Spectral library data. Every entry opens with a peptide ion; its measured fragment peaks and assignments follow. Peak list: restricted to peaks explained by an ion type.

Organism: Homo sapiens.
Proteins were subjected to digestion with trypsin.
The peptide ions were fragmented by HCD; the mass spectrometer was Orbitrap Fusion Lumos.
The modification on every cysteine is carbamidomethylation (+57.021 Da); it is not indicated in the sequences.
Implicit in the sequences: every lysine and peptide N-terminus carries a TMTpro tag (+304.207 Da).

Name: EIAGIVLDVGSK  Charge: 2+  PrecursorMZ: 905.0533
305.215 ... 20 cleaved tag
341.219 ... 2 internal AGIV
406.263 ... 11 a1
434.258 ... 83 b1
451.321 ... 34 y1
519.347 ... 11 a2
538.353 ... 24 y2
547.342 ... 56 b2
590.384 ... 5 a3
595.375 ... 74 y3
618.379 ... 56 b3
675.401 ... 56 b4
694.443 ... 82 y4
760.490 ... 22 a5
788.485 ... 87 b5
791.458 ... 2 y5-H2O
809.470 ... 48 y5
859.558 ... 6 a6
887.553 ... 75 b6
896.049 ... 18 precursor-H2O++
922.554 ... 57 y6
972.641 ... 2 a7
1000.637 ... 37 b7
1003.616 ... 2 y7-H2O
1021.623 ... 54 y7
1097.653 ... 2 b8-H2O
1115.664 ... 100 b8
1134.707 ... 11 y8
1173.717 ... 3 y9-H2O
1186.738 ... 4 a9
1191.728 ... 43 y9
1214.733 ... 38 b9
1244.755 ... 2 y10-H2O
1262.765 ... 40 y10
1271.755 ... 15 b10
1330.789 ... 2 a11
1340.777 ... 3 b11-H2O
1358.787 ... 9 b11
1375.849 ... 28 y11
How sure: 99%